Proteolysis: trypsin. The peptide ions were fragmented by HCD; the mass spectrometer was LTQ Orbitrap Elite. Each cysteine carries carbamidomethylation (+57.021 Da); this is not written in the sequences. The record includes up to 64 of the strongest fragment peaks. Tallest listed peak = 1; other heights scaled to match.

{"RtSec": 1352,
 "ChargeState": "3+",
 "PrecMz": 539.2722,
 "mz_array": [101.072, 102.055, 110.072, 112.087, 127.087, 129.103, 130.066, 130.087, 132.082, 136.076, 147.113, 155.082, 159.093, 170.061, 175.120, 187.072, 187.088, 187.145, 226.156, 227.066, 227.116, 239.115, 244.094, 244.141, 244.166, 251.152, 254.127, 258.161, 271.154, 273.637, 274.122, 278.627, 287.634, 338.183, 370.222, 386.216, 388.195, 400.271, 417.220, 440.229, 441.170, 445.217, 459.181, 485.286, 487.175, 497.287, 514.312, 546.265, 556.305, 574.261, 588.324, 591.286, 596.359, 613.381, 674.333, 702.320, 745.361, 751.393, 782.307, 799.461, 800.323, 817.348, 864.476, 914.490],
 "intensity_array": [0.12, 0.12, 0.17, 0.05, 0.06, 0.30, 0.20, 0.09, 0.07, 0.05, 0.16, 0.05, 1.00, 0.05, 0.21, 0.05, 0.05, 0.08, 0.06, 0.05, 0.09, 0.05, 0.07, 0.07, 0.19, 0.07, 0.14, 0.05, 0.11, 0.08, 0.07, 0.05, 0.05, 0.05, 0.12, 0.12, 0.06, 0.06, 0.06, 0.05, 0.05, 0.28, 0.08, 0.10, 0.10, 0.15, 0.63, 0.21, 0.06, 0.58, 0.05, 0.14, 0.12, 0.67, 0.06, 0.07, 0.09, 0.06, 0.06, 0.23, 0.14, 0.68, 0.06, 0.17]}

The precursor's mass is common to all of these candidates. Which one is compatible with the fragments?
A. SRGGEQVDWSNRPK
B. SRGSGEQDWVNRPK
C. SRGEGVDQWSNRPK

The answer is SRGSGEQDWVNRPK, option B.

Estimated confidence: 99%
Peak annotations:
m/z 101.07: imm(Q)
m/z 102.06: imm(E)
m/z 112.09: imm(R-NH3)
m/z 129.10: y1-H2O
m/z 130.09: y1-NH3
m/z 147.11: y1
m/z 159.09: imm(W)
m/z 187.07: int(GE)
m/z 226.16: y2-H2O
m/z 227.12: b2-NH3
m/z 244.09: int(QD)
m/z 244.14: b2
m/z 244.17: y2
m/z 271.15: int(NR)
m/z 278.63: b6-H2O^2
m/z 287.63: b6^2
m/z 370.22: int(VNR)
m/z 388.20: b4
m/z 400.27: y3
m/z 417.22: a5
m/z 445.22: b5
m/z 497.29: y4-NH3
m/z 514.31: y4
m/z 546.27: a6
m/z 556.31: int(WVNR)
m/z 574.26: b6
m/z 596.36: y5-NH3
m/z 613.38: y5
m/z 702.32: b7
m/z 799.46: y6
m/z 800.32: b8-NH3
m/z 817.35: b8
m/z 914.49: y7